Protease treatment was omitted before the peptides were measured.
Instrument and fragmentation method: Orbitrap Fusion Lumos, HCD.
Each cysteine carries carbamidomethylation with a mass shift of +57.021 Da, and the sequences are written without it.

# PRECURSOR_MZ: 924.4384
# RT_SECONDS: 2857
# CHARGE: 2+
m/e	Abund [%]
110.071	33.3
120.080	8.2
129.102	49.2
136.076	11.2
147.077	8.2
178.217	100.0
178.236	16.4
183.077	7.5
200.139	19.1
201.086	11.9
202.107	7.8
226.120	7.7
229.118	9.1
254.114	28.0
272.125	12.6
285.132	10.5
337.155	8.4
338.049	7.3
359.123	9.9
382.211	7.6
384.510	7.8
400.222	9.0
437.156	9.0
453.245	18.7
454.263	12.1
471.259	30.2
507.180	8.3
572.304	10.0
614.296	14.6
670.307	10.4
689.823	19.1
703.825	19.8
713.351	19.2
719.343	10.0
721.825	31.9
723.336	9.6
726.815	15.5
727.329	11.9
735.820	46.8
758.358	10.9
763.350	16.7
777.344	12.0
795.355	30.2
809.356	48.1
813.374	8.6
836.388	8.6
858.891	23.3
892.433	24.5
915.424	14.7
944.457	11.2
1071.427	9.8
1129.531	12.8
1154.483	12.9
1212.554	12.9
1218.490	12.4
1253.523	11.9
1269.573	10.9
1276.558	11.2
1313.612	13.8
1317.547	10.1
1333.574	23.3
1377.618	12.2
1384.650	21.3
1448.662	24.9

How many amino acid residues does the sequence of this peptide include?
The peptide has 17 residues.

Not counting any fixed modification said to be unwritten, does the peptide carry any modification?
Yes, it has acetylation on the N-terminus and oxidation on M7.

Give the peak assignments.
y8 = 944.457, y10 +GQ = 1129.531, y11 +M[Oxidation] = 1276.558, y12 +T = 1377.618, y13 +A = 1448.662, b2 +[Acetyl]-AS = 201.086, b3 +A = 272.125, b4 +K = 400.222, b5 +A = 471.259, b6 +T = 572.304, b7 +M[Oxidation] = 719.343, b13 = 1333.574, b14²⁺ +H = 735.820, b15²⁺ +F = 809.356, b16²⁺ +V = 858.891, y12-CH4SO = 1313.612, y13-CH4SO = 1384.650, b2-H2O = 183.077, b3-H2O = 254.114, b4-H2O = 382.211, b5-H2O = 453.245, b8-H2O = 758.358, b13-CH4SO = 1269.573, b14-H2O²⁺ = 726.815, precursor-CH4SO²⁺ = 892.433, precursor-H2O²⁺ = 915.424, int. AK = 200.139, imm H = 110.071, imm F = 120.080

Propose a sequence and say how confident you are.
[Acetyl]-ASAKATM[Oxidation]GQGEQDHFVL (prob. 0.99)